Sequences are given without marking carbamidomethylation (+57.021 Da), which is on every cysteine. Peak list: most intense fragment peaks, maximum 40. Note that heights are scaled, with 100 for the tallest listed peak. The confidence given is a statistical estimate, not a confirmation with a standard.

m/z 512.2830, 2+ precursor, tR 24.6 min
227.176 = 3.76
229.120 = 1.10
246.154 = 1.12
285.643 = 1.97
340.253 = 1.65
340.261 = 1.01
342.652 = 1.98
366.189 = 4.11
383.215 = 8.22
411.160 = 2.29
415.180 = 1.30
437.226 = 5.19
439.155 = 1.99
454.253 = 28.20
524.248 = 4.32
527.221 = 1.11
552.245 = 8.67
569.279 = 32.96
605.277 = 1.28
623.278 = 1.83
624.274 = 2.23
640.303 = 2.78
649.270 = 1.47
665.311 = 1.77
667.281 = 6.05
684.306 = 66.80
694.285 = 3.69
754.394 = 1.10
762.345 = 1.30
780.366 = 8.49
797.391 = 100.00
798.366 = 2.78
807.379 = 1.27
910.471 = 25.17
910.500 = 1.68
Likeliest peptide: LLLDDAHAR
Assignment confidence: 99%
Formula: C44H74N14O14
Precursor mass error: +0.5 ppm
Backbone bonds with an ion: 7 of 8
Source protein: Ornithine carbamoyltransferase (argF, Q9A653)
Organism: Caulobacter vibrioides
Fragment ions:
- 246.154: y2
- 383.215: y3
- 454.253: y4
- 569.279: y5
- 684.306: y6
- 342.652: y6 2+
- 797.391: y7
- 910.471: y8
- 227.176: b2
- 340.261: b3
- 366.189: y3-NH3
- 437.226: y4-NH3
- 667.281: y6-NH3
- 780.366: y7-NH3
- 229.120: int(LD)
- 415.180: int(LDDA)
- 439.155: int(DDAH)

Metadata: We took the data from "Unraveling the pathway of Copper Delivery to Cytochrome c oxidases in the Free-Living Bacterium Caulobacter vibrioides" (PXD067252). Biological source: Caulobacter vibrioides NA1000. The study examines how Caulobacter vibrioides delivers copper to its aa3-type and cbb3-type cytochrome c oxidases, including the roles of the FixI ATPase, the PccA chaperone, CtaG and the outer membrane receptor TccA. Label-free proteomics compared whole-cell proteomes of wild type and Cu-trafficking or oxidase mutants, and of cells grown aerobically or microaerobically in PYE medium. Sample conditions: strain: NA1000; material: whole cells. Enzymatic digestion was performed using trypsin. These spectra were measured on timsTOF Pro.